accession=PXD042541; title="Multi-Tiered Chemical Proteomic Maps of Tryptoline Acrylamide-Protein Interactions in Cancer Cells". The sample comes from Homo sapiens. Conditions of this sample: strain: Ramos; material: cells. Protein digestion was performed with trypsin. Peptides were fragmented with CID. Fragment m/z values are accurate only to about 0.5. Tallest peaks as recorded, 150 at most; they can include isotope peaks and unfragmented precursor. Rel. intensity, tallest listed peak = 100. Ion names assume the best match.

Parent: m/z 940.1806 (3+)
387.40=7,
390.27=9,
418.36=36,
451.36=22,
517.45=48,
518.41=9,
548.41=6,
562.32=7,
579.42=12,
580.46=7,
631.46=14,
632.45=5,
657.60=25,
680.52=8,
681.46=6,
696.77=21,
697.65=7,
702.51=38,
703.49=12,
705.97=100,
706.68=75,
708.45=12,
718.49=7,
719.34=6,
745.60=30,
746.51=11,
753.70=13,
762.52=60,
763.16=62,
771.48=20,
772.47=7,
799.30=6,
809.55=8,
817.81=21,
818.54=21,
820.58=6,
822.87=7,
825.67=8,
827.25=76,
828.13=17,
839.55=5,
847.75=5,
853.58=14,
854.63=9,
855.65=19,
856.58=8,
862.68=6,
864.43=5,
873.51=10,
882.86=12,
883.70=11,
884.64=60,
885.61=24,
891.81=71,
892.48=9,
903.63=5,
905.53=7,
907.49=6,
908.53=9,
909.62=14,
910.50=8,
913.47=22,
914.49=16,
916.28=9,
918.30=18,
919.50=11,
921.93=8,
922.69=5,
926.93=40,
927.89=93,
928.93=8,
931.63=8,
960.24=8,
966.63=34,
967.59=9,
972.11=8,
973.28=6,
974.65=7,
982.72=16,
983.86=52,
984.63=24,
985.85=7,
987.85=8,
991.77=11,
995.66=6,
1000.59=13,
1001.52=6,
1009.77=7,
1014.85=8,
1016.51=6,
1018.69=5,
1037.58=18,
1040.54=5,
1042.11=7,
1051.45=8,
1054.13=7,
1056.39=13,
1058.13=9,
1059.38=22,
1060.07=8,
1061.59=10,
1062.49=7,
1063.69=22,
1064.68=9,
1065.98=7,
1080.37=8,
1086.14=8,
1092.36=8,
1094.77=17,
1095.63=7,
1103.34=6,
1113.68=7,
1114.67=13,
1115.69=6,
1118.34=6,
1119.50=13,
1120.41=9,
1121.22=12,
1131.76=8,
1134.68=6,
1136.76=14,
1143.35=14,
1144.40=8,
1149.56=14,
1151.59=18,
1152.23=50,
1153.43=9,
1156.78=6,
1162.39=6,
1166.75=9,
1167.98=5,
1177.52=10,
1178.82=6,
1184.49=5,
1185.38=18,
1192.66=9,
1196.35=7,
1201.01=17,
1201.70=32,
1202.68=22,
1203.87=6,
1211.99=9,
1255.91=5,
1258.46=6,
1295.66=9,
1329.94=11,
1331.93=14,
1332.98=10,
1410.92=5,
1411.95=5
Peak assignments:
451.36 → y_1
579.42 → y_2
708.45 → y_3
855.65 → y_4
1063.69 → y_6
657.60 → y_8^2
1410.92 → y_9
705.97 → y_9^2
762.52 → y_10^2
827.25 → y_11^2
891.81 → y_12^2
926.93 → y_13^2
983.86 → y_14^2
1059.38 → y_15^2
1094.77 → y_16^2
1151.59 → y_17^2
418.36 → b_1
517.45 → b_2
631.46 → b_3
702.51 → b_4
853.58 → b_5
966.63 → b_6
1037.58 → b_7
1166.75 → b_8
1295.66 → b_9
982.72 → b_15^2
1056.39 → b_16^2
909.62 → y_5-NH3
753.70 → b_11^2 or y_10-H2O^2
518.41 → b_2 iso1
632.45 → b_3 iso1
703.49 → b_4 iso1
854.63 → b_5 iso1
856.58 → y_4 iso1
910.50 → y_5-NH3 iso1
967.59 → b_6 iso1
1064.68 → y_6 iso1
1411.95 → y_9 iso1
Interpretation: (tmtpro)-LVNAC(triox)LAEELPHIHAFEQK(tmtpro)
Confidence: highly likely
Other candidates: n/a
Chemical formula: C113[13C]14H202N28[15N]4O37S; Precursor error: +7.8 ppm; Share of listed intensity explained: 40%; From protein: BolA-like protein 2 (BOLA2, Q9H3K6); Protein positions: 55-73; Precursor neutral mass: 2817.520 Da; Residues the ladder does not order: H12-I13, H14-A15